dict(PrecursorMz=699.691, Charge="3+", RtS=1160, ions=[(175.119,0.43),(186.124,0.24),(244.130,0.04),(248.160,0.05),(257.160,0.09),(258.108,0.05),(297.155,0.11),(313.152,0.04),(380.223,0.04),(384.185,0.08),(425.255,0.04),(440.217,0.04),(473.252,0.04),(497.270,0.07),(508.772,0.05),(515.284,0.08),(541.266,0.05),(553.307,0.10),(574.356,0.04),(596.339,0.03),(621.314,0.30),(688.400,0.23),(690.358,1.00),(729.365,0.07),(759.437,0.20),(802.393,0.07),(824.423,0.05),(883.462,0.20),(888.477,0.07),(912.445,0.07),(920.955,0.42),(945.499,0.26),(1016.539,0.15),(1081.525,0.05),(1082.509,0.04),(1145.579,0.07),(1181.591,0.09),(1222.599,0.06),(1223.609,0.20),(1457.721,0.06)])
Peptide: AGKPAQSPSQEAGEAGGPTKTK
Posterior probability: 99%
Mods: none; Elemental formula: C87H145N27O33; Monoisotopic mass: 2096.0498 Da; Intensity explained: 50%; Bonds covered: 13 of 21; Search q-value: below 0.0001; Protein match: Tyrosine-protein kinase ABL1 (Abl1, P00520); Taxon: Mus musculus; Observed mass: 2096.051 Da; Stretches of unproven order: A1-K3, P4-A5, P8-S9, P18-K20, T21-K22
Peak assignments: 186.124 internal-GK, 248.160 y2, 257.160 b3, 258.108 internal-QE, 297.155 internal-PAQ, 313.152 internal-QSP, 380.223 y8^2, 384.185 internal-PAQS, 425.255 b5, 473.252 y10^2, 508.772 y11^2, 541.266 b11^2, 553.307 b6, 574.356 y5, 688.400 y7, 729.365 y15^2, 759.437 y8, 824.423 b9, 888.477 y9, 912.445 y19-NH3^2, 920.955 y19^2, 945.499 y10, 1016.539 y11, 1081.525 b11, 1145.579 y12, 1457.721 y15

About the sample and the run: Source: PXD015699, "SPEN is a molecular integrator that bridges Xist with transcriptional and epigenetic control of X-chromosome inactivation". Organism(s): Mus musculus. Sample conditions: material: nuclear extract; extract: GFP-trap immunoprecipitate. Digest: trypsin. Instrument: Q Exactive HF-X; fragmentation: HCD.